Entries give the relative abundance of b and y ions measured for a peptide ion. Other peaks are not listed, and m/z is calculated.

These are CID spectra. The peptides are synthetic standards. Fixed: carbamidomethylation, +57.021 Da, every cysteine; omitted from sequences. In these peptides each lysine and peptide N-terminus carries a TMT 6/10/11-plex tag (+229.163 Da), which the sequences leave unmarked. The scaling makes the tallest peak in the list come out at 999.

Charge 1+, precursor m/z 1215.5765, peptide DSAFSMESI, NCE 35
1084.4818 490 "b8"
997.4498 999 "b7"
868.4072 320 "b6"
737.3668 370 "b5"
650.3347 310 "b4"
503.2663 190 "b3"
432.2292 80 "b2"
345.1971 30 "b1"

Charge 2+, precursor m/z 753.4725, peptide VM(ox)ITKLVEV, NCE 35
1177.7064 110 "y8"
1030.6710 80 "y7"
917.5869 120 "y6"
816.5392 70 "y5"
694.9330 999 "b8 2+"
690.4058 20 "b4"
630.4117 979 "b7 2+"
589.3581 40 "b3"
580.8775 330 "b6 2+"
524.3354 110 "b5 2+"
476.2740 60 "b2"
329.2386 140 "b1"

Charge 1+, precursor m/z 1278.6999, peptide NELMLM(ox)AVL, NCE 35
1147.6052 999 "b8"
1048.5369 450 "b7"
977.4998 260 "b6"
830.4644 310 "b5"
717.3802 220 "b4"
586.3398 120 "b3"
473.2557 60 "b2"